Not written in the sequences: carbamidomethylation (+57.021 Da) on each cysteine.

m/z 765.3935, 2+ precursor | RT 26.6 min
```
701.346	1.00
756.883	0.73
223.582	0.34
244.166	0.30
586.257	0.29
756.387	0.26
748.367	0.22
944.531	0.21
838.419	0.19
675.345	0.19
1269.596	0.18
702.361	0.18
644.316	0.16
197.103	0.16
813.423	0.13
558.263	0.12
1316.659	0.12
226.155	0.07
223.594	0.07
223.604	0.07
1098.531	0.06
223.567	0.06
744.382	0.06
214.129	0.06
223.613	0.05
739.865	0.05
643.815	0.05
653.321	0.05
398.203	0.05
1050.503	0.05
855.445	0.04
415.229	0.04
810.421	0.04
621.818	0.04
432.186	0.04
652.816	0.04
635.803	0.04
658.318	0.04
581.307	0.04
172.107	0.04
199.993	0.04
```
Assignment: GRENEIRPYGNPK
Estimated probability: 0.90
Chemical formula: C65H104N22O21
Error: -1.4 ppm
Matched intensity: 54%
Protein's organism: Cajanus cajan
Order not fixed by the main ion series: G1-R2, E3-E5, I6-R7, P8-Y9, G10-N11, P12-K13
Fragment matches:
```
701.346	1.00 ?
756.883	0.73 prec-NH3^2
223.582	0.34 ?
244.166	0.30 y(2)
586.257	0.29 b(5)
756.387	0.26 prec-H2O^2
748.367	0.22 ?
944.531	0.21 y(8)
838.419	0.19 b(7)-NH3
675.345	0.19 y(6)
1269.596	0.18 b(11)-NH3
702.361	0.18 ?
644.316	0.16 ?
197.103	0.16 b(2)-NH3
813.423	0.13 ?
558.263	0.12 a(5)
1316.659	0.12 y(11)
226.155	0.07 y(2)-H2O
223.594	0.07 ?
223.604	0.07 ?
1098.531	0.06 b(9)-NH3
223.567	0.06 ?
744.382	0.06 ?
214.129	0.06 b(2)
223.613	0.05 ?
739.865	0.05 ?
643.815	0.05 b(11)^2
653.321	0.05 ?
398.203	0.05 y(4)-NH3
1050.503	0.05 ?
855.445	0.04 b(7)
415.229	0.04 y(4)
810.421	0.04 ?
621.818	0.04 ?
432.186	0.04 internal PYGN
652.816	0.04 ?
635.803	0.04 ?
658.318	0.04 y(6)-NH3
581.307	0.04 ?
172.107	0.04 ?
199.993	0.04 ?
```

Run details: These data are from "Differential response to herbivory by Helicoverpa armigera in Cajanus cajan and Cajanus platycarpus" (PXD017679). This one is from Cajanus cajan. Leaf proteomes of pod borer susceptible Cajanus cajan and resistant wild relative Cajanus platycarpus are compared after Helicoverpa armigera herbivory. The design likely includes control and herbivore-fed leaves at time points such as 96 h. Sample conditions: material: leaf. Protease: trypsin. Instrument for these spectra: Q Exactive HF.